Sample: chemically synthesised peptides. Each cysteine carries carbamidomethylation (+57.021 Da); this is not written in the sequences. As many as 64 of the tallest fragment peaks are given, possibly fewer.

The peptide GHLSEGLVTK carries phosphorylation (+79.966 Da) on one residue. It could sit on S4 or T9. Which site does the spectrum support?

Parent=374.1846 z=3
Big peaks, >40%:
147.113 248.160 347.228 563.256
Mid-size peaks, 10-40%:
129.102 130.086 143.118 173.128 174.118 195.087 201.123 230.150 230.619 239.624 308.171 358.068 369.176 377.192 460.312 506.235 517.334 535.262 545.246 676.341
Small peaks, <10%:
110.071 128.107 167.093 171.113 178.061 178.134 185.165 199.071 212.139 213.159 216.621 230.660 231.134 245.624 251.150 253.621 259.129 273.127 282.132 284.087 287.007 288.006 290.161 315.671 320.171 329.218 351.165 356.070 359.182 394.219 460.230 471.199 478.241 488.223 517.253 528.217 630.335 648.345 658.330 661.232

The site is S4, and the peptide is written GHLS[+79.9663]EGLVTK. Compatible with y2 at 248.160, y3 at 347.228 and y5 at 517.334: S4. Not compatible: T9.

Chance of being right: 0.99
Ions assigned:
110.071  immonium H
129.102  y1-H2O
130.086  y1-NH3
143.118  GL-CO internal
147.113  y1
167.093  a2
171.113  GL internal
173.128  VT-CO internal
174.118  y3^2+
185.165  LV-CO internal
195.087  b2
201.123  VT internal
213.159  LV internal
230.150  y2-H2O
230.660  y4^2+
231.134  y2-NH3
248.160  y2
251.150  HL internal
253.621  b5-H3PO4^2+
282.132  b6-H3PO4^2+
290.161  b3-H2O
308.171  b3
329.218  y3-H2O
347.228  y3
377.192  b4-H3PO4
460.312  y4
506.235  b5-H3PO4
517.334  y5
563.256  b6-H3PO4
661.232  b6
676.341  b7-H3PO4